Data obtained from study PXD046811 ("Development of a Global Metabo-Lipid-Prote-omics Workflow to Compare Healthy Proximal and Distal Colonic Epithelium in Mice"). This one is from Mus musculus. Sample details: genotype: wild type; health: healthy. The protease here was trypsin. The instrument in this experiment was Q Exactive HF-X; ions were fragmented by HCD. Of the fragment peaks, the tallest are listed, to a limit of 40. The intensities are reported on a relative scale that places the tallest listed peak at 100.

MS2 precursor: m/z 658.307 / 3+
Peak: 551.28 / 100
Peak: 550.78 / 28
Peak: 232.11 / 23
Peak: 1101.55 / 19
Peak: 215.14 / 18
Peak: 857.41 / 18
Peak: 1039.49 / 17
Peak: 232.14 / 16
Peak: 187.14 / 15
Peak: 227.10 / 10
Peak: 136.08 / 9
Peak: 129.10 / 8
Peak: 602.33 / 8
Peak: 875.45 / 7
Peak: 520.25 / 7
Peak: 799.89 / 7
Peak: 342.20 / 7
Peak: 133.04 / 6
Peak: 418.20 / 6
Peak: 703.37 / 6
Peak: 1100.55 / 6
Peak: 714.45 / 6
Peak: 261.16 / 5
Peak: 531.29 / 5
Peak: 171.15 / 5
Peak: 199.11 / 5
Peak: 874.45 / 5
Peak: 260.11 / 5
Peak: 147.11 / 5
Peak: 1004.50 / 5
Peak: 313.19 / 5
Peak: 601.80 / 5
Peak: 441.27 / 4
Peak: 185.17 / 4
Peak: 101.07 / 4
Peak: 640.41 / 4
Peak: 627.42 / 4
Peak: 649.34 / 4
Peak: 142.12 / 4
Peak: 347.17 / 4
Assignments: 232.14 = y2 +GR, 347.17 = y3 +N(+0.98), 418.20 = y4 +A, 531.29 = y5 +L, 602.33 = y6 +A, 703.37 = y7 +T, 799.89 = y14²⁺, 857.41 = y15²⁺ +D, 260.11 = b2 +C(+57.02)V, 133.04 = a1, 232.11 = a2, 136.08 = Imm-Y
Peptide matches:
1) C(+57.02)VDVRPGYC(+57.02)YTALAN(+0.98)GR	almost certain, 98%
Modifications: carbamidomethylation on C1, carbamidomethylation on C9 and deamidation on N15; Theoretical neutral mass: 1971.8931 Da; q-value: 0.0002; From protein: Fibrillin-1 (Fbn1, Q61554); Protein positions: 328-344; Observed mass: 1971.899 Da; Order not fixed by the main ion series: C1-V2, V4-Y10, G16-R17